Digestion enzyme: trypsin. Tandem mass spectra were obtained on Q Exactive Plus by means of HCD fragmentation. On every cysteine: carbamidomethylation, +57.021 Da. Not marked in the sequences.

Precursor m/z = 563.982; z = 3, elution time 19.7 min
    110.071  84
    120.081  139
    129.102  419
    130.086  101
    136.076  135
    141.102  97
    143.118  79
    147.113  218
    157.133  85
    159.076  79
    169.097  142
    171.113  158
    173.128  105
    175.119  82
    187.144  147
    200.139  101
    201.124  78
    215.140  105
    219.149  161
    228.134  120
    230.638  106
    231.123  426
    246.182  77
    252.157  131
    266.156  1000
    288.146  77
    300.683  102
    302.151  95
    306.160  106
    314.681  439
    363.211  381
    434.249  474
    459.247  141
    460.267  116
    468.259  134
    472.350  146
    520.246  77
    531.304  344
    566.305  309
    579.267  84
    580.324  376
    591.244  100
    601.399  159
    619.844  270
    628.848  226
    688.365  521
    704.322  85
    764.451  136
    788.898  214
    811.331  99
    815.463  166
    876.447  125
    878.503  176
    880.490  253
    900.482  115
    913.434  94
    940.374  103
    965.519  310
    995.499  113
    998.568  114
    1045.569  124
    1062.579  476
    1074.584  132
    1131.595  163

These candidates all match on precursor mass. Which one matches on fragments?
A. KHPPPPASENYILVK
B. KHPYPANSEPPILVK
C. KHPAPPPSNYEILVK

Option: C; peptide: KHPAPPPSNYEILVK.

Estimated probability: 99%
Annotation: Imm-H 110.071; y1-H2O 129.102; y1-NH3 130.086; Imm-Y 136.076; int(PA-CO) 141.102; y1 147.113; int(PA) 169.097; y2 246.182; b2 266.156; b6++ 314.681; b3 363.211; b4 434.249; y4 472.350; b5 531.304; y10++ 580.324; int(PSNYE) 591.244; y5 601.399; y11-H2O++ 619.844; y11++ 628.848; int(PSNYEI) 704.322; y6 764.451; y7 878.503; y8 965.519; y9-NH3 1045.569; y9 1062.579